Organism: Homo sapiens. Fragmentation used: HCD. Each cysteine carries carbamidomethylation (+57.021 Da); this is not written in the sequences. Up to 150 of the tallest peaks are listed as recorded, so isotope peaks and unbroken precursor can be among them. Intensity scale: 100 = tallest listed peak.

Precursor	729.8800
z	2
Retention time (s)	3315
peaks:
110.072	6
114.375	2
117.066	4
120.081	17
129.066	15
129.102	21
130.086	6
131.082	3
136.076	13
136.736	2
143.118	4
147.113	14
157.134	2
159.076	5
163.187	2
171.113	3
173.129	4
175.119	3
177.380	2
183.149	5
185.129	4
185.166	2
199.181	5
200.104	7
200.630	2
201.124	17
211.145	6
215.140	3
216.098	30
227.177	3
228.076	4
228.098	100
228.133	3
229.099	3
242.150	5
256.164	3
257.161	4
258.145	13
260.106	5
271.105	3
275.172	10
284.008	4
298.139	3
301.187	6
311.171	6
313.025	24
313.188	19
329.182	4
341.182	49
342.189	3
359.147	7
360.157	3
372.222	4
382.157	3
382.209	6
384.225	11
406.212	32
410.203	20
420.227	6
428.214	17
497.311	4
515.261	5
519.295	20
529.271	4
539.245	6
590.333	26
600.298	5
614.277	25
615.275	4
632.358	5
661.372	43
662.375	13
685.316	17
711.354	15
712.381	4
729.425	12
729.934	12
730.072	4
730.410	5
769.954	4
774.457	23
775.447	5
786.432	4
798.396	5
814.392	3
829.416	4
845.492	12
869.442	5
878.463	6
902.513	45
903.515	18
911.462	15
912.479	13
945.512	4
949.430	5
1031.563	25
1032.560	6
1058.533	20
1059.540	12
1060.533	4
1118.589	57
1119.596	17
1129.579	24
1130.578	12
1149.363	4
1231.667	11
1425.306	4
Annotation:
147.113  y1
275.172  y2
406.212  y3
519.295  y4
590.333  y5
661.372  y6
774.457  y7
845.492  y8
902.513  y9
1031.563  y10
1118.589  y11
1231.667  y12
228.098  b2
341.182  b3
428.214  b4
614.277  b6
685.316  b7
798.396  b8
869.442  b9
129.102  y1-H2O
130.086  y1-NH3
257.161  y2-H2O
258.145  y2-NH3
410.203  b4-H2O
539.245  b5-H2O
200.104  a2
313.188  a3
129.066  int GA
157.134  int AI-CO
173.129  int LS-CO
185.129  int AI
201.124  int LS
242.150  int QL
256.164  int AIA
260.106  int MQ
311.171  int QLS-H2O
329.182  int QLS
342.189  b3 isotope
615.275  b6 isotope
662.375  y6 isotope
903.515  y9 isotope
1032.560  y10 isotope
1119.596  y11 isotope
First choice: [+42.0106]-GQLSEGAIAAIMQK
Match confidence: fairly confident, 90%
Mods: acetylation on the N-terminus | Molecular formula: C62H107N17O21S | Monoisotopic mass: 1457.7548 Da | Mass error: -6.4 ppm | Organism: Homo sapiens | Residues the ladder does not order: G1-Q2